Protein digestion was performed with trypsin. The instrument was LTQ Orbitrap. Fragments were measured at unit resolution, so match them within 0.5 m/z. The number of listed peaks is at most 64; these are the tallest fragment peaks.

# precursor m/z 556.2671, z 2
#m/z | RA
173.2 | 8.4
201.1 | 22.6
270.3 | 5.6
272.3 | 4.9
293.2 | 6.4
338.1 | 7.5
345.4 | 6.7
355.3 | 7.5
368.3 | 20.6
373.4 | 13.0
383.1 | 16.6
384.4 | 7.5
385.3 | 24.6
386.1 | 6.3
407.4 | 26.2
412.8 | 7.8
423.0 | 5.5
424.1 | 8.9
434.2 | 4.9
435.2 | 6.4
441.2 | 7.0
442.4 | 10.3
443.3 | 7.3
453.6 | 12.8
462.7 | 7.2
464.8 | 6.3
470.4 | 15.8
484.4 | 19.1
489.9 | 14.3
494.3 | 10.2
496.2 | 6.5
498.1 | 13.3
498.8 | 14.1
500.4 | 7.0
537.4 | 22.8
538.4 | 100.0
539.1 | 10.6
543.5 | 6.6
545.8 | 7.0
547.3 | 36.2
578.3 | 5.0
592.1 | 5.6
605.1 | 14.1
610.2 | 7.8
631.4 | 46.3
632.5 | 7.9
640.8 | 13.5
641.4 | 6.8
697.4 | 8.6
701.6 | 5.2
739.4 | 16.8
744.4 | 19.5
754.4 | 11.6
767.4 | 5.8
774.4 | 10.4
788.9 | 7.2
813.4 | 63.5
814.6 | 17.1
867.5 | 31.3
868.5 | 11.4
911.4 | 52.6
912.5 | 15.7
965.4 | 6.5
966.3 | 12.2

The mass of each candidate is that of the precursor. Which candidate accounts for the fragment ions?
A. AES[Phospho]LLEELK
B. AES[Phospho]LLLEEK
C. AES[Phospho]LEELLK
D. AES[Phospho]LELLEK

Chosen: C (AES[Phospho]LEELLK). b and y ions matched in the spectrum: 6 for A, 6 for B, 9 for C and 7 for D.

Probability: 0.99
Identified fragments: {"813.4": "y7-H3PO4", "911.4": "y7", "631.4": "y5", "547.3": "prec-H2O 2+", "867.5": "b8-H3PO4", "407.4": "y7-H3PO4 2+", "201.1": "b2", "368.3": "b3", "744.4": "y6", "484.4": "y4-H2O", "814.6": "y7-H3PO4 isotope", "739.4": "b6", "383.1": "b4-H3PO4", "912.5": "y7 isotope", "373.4": "y3", "754.4": "b7-H3PO4", "868.5": "b8-H3PO4 isotope", "173.2": "a2", "632.5": "y5 isotope", "610.2": "b5", "355.3": "y3-H2O", "641.4": "b6-H3PO4", "965.4": "b8", "270.3": "b3-H3PO4", "592.1": "b5-H2O"}